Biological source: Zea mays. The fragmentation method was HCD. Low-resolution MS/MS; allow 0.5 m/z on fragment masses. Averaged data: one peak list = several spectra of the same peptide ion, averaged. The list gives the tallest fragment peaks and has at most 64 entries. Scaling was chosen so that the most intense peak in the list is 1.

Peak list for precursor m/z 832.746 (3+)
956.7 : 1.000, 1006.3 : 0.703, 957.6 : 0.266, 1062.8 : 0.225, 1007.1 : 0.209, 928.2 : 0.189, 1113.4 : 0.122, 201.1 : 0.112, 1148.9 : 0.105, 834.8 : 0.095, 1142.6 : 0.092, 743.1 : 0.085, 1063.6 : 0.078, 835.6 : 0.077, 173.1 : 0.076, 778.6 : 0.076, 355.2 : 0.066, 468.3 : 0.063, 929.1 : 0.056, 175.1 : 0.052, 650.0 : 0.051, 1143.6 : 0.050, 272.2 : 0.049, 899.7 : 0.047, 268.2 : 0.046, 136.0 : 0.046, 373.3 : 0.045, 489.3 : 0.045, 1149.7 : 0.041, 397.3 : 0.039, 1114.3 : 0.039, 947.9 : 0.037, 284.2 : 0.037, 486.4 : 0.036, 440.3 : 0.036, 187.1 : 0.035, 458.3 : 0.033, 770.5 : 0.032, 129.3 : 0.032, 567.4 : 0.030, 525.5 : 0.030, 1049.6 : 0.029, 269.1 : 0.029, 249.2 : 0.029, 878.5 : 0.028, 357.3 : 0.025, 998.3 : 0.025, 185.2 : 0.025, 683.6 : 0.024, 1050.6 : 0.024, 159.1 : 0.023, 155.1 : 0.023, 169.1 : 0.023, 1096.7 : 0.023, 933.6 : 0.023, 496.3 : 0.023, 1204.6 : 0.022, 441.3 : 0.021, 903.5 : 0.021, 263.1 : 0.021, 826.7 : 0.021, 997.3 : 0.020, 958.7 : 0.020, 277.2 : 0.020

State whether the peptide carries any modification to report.
No modification to report.

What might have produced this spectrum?
1) AEATLVGGELAWRPAAGGNGEGQER - 0.99

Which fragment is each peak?
y19(2+) = 956.7; y20(2+) = 1006.3; y21(2+) = 1062.8; y18(2+) = 928.2; y22(2+) = 1113.4; b2 = 201.1; y23(2+) = 1148.9; y16(2+) = 834.8; y12 = 1142.6; y14(2+) = 743.1; a2 = 173.1; y15(2+) = 778.6; b4-H2O = 355.2; b5-H2O = 468.3; y1 = 175.1; y13(2+) = 650.0; y12 iso1 = 1143.6; b3 = 272.2; y17(2+) = 899.7; b4 = 373.3; y4 = 489.3; b5 = 486.4; b6-H2O = 567.4; immonium W = 159.1; y9 = 903.5

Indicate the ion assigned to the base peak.
The ion at m/z 956.7 is y19(2+), corresponding to the last 19 residues (GGELAWRPAAGGNGEGQER), charge 2+.

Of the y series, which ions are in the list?
y1, y4, y9, y12, y13, y14, y15, y16, y17, y18, y19, y20, y21, y22 and y23.

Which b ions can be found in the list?
b2, b3, b4 and b5.